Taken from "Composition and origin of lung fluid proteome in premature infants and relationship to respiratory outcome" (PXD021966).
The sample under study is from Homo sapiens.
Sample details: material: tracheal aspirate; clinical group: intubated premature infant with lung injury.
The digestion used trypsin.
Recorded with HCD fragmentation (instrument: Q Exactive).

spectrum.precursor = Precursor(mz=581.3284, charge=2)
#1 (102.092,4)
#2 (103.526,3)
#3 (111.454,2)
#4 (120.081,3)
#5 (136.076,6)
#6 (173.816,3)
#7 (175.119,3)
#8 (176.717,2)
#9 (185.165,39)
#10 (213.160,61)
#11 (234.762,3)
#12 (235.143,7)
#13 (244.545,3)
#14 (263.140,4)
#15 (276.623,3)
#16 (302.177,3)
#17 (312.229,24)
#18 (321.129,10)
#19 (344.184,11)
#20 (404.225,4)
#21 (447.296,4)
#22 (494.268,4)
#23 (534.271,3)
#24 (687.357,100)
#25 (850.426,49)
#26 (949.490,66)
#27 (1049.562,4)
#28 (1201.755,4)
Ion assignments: y1 at 175.12, y3 at 404.23, y5 at 687.36, y5++ at 344.18, y6 at 850.43, y7 at 949.49, b2 at 213.16, b3 at 312.23, a2 at 185.17, int VY-CO at 235.14, int VY at 263.14, imm(Y) at 136.08
Candidates:
1. LVVYPWTQR (prob. 99%)
Formula: C56H84N14O13; Monoisotopic mass: 1160.6342 Da; Mass error: +6.9 ppm; Explained intensity: 87%; Bond coverage: 5 of 8; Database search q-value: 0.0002; Measured neutral mass: 1160.642 Da